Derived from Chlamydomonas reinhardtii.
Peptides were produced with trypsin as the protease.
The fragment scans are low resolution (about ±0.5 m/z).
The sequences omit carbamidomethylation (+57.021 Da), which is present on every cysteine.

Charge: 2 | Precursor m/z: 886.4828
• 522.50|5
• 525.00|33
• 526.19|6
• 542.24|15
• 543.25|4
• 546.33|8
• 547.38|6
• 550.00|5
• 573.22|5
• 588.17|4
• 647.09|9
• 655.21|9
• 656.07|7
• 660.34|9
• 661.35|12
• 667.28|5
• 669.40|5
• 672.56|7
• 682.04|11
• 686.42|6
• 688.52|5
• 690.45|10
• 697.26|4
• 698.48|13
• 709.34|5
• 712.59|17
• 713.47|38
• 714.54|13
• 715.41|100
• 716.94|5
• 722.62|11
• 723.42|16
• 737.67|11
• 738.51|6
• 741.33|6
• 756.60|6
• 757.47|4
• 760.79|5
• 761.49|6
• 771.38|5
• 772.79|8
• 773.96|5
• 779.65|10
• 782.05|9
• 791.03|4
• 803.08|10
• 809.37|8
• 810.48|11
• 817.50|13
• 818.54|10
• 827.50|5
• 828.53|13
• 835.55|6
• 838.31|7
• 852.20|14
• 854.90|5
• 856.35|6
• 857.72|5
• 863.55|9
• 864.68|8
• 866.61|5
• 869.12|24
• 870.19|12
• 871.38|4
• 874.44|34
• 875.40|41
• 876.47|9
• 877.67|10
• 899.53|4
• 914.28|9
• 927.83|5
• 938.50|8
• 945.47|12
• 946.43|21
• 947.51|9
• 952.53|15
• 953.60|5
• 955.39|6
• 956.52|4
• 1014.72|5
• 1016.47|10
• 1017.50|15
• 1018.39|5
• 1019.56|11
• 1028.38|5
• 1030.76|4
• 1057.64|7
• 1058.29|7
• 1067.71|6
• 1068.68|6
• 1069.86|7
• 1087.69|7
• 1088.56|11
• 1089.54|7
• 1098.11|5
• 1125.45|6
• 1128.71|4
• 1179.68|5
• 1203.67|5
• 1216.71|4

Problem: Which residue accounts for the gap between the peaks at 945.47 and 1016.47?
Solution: gap=71.00; residue=alanine (A); residue mass=71.04

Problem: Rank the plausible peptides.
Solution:
- TLLTQQAAAGPSSASQLK: 99%

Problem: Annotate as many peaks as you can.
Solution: y5 at 546.33, y8 at 817.50, y9 at 874.44, y10 at 945.47, y11 at 1016.47, y12 at 1087.69, y16^2+ at 779.65, b8 at 827.50, b10 at 955.39, b6-18 at 667.28, b8-18 at 809.37, b8-17 at 810.48, b10-17 at 938.50, precursor-18^2+ at 877.67, b10 isotope at 956.52

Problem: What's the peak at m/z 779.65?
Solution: The ion observed at m/z 779.65 is y16^2+. It represents the last 16 residues (LTQQAAAGPSSASQLK), charge 2+.

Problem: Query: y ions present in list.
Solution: y5, y8, y9, y10, y11, y12 and y16.